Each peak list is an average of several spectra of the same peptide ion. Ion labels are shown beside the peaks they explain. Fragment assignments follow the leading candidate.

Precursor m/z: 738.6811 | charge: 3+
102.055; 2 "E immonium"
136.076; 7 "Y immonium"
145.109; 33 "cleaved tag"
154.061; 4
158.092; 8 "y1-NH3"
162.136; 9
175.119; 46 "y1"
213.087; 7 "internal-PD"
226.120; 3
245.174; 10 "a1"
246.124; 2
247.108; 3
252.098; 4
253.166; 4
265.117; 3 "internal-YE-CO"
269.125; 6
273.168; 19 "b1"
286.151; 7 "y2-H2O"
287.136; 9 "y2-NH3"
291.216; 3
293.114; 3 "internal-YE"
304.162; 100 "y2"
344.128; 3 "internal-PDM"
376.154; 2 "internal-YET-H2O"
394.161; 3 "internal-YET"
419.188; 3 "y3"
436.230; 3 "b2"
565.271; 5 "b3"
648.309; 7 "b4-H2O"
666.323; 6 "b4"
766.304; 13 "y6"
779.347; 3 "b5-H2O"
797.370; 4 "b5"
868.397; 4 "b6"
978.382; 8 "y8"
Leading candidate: (itraq4)-QYETMAVLRPDMSEDER
Assignment confidence: 99%
Other candidates: n/a
Modifications: an iTRAQ 4-plex tag on the N-terminus | Formula: C89[13C]3H148N25[15N]O33S2 | From protein: Small ribosomal subunit protein bS6c (RPS6, Q8VY91) | Location: 102-118 | Organism: Arabidopsis thaliana

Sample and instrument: Species of origin: Arabidopsis thaliana. Fragmentation method: HCD.